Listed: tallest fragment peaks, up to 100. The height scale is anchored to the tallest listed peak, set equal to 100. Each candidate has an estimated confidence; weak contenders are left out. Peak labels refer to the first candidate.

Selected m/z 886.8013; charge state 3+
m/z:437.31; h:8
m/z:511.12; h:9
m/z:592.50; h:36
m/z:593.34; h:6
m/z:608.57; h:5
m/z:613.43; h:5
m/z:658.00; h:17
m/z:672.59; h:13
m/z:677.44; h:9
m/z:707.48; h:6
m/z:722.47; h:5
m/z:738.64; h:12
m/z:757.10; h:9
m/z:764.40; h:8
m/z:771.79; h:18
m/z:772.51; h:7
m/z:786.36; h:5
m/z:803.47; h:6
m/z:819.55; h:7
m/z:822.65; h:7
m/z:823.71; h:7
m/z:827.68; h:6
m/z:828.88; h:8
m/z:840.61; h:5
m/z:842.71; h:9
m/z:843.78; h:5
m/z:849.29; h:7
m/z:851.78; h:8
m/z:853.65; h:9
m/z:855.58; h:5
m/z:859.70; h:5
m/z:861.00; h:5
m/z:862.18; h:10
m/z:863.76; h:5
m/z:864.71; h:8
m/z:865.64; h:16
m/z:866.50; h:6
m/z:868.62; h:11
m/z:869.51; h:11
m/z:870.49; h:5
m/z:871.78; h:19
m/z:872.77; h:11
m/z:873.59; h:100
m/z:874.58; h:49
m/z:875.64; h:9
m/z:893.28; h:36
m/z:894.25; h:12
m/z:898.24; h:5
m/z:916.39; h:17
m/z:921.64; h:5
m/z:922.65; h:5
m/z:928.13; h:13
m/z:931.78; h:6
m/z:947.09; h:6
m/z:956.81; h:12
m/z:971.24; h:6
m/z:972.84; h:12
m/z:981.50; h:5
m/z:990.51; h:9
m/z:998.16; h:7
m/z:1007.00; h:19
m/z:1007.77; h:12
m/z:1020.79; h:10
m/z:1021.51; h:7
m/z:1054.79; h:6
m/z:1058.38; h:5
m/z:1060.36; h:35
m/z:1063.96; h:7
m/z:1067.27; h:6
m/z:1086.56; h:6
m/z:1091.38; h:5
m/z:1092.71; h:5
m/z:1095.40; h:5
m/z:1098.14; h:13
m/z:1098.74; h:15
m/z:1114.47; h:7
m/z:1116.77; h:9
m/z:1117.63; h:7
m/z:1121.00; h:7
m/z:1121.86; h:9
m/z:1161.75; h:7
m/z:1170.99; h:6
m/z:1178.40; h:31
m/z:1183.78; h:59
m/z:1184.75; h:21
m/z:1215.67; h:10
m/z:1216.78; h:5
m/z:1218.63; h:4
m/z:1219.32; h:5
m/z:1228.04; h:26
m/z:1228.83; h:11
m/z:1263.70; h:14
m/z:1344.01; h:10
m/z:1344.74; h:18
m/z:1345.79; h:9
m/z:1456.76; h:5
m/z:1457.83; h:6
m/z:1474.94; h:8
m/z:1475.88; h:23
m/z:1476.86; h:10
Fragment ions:
592.50  y13^2
658.00  y14^2
672.59  b13^2
677.44  y7
771.79  y16^2
803.47  b8
855.58  y9-H2O
871.78  y18^2
873.59  y9
874.58  y9 M+1
893.28  b18^2
916.39  b9
928.13  y19^2
972.84  y10
1086.56  y12
1116.77  b11
1117.63  b11 M+1
1183.78  y13
1184.75  y13 M+1
1215.67  b12
1216.78  b12 M+1
1228.04  b25^2
1474.94  b14
Suggested sequence: ALN(deam)GMDSLLSIVQMPGGVPVATTSIGK picked at isotope +1
Confidence: uncertain
Other possibilities: ALN(deam)GMDSLLSIVQ(deam)MPGGVPVATTSIGK (outside chance)
Protein match: N5-carboxyaminoimidazole ribonucleotide mutase (purE, P12044)
Protein positions: 92-118

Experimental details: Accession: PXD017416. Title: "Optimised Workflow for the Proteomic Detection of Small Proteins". Species sampled: Bacillus subtilis subsp. subtilis str. 168. Sample conditions: strain: 168 trp+; material: cells (intracellular proteins); extract: Lys-C digest; method: LTQ Orbitrap Elite, CID. The experiment used CID for fragmentation. MS2 resolution: low (0.5 m/z tolerance).